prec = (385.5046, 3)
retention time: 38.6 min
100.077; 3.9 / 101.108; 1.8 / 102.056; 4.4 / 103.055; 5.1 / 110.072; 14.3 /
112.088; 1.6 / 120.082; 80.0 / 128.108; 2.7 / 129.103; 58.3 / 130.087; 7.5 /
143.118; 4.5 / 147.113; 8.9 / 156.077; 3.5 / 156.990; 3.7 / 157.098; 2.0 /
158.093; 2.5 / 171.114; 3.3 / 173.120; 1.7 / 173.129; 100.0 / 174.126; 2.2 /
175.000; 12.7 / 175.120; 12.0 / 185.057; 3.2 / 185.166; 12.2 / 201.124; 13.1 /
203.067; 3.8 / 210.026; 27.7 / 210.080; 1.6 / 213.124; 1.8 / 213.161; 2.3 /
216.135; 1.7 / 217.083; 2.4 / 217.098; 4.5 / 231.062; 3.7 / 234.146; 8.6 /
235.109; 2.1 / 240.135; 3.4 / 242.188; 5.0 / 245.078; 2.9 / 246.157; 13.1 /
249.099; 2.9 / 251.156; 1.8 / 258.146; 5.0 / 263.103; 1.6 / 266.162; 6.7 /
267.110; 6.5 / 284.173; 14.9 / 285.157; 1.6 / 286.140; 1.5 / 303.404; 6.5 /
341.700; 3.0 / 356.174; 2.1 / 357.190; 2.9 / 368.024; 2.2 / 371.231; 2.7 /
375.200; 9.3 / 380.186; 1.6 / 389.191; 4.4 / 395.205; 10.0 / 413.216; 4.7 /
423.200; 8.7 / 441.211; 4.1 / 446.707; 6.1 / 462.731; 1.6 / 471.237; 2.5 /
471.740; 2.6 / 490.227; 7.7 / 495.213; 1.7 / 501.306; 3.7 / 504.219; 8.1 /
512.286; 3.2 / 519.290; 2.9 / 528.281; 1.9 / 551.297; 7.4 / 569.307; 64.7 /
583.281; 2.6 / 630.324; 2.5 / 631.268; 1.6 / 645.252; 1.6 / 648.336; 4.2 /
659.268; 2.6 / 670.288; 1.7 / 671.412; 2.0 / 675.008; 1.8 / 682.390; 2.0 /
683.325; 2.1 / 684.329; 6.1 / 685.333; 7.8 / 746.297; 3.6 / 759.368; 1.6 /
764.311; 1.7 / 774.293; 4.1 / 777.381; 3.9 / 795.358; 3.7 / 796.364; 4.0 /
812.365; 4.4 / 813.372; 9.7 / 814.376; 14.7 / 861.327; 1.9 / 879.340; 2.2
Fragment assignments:
m/z 120.08: imm(F)
m/z 129.10: y1-18
m/z 147.11: y1
m/z 234.15: y2
m/z 504.22: y8^2
m/z 130.09: y1-17
m/z 446.71: y7^2
m/z 389.19: y6^2
m/z 102.06: imm(E)
m/z 648.34: y5
m/z 777.38: y6
m/z 519.29: y4
m/z 630.32: y5-18
m/z 235.11: a2
m/z 101.11: imm(K)
m/z 216.14: y2-18
m/z 495.21: y8-18^2
m/z 380.19: y6-18^2
m/z 112.09: imm(R-17)
m/z 263.10: b2
m/z 759.37: y6-18
Sequences that fit:
#1 FDDEERESK 99%
PTMs: none
Mass error: +2.8 ppm
Explained intensity: 28%
Backbone bonds with an ion: 7 of 8
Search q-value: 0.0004
Protein match: V-type proton ATPase catalytic subunit A isoform 2 (Vha68-2, Q27331)
Taxon: Drosophila melanogaster
Order not shown by the fragments: R6-E7

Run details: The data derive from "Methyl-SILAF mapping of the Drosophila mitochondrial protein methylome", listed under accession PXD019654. The analysed material came from Drosophila melanogaster. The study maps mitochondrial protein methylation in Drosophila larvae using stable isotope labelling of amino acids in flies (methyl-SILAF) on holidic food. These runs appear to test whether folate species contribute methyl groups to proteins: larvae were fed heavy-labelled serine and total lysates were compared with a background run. The protease here was trypsin. Fragmented using HCD.